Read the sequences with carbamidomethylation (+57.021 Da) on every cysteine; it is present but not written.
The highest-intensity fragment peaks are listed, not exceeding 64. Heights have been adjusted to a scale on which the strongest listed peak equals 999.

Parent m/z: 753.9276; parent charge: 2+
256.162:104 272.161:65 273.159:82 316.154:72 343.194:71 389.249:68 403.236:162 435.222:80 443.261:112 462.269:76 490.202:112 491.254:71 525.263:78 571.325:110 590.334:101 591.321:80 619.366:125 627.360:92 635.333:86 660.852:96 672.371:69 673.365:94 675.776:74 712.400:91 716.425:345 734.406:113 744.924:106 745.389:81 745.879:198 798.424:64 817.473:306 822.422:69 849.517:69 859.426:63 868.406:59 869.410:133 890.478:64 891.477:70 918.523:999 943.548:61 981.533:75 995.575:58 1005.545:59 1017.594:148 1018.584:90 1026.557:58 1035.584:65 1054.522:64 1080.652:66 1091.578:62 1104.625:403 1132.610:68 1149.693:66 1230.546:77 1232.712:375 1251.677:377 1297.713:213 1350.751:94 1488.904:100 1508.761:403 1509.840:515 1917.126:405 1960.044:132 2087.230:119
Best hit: GVVFSVTTVDLK[hydroxyisobutyryl]R
Match confidence: strong, 90%
Mods: hydroxyisobutyrylation on K12 | Backbone bonds with an ion: 9 of 12 | Source protein: Chloride intracellular channel protein 4 (Clic4, Q9QYB1) | Residues: 49-61 | Neutral mass: 1505.841 Da
Identified fragments:
- y2, 389.25
- y5, 716.43
- y6, 817.47
- y7, 918.52
- y8, 1017.59
- y9, 1104.63
- y10, 1251.68
- y11, 1350.75
- b3, 256.16
- b4, 403.24
- b10, 1005.55
- b6-H2O, 571.33
- b7-H2O, 672.37
- precursor-H2O²⁺, 744.92
- int FSVT, 435.22

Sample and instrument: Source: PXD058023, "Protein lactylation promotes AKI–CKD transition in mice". Sample organism: Mus musculus. Conditions of this sample: material: kidney. Proteolytic enzyme: trypsin. The experiment used timsTOF Pro as its mass spectrometer. Note that fragments of known charge are reported as if singly charged.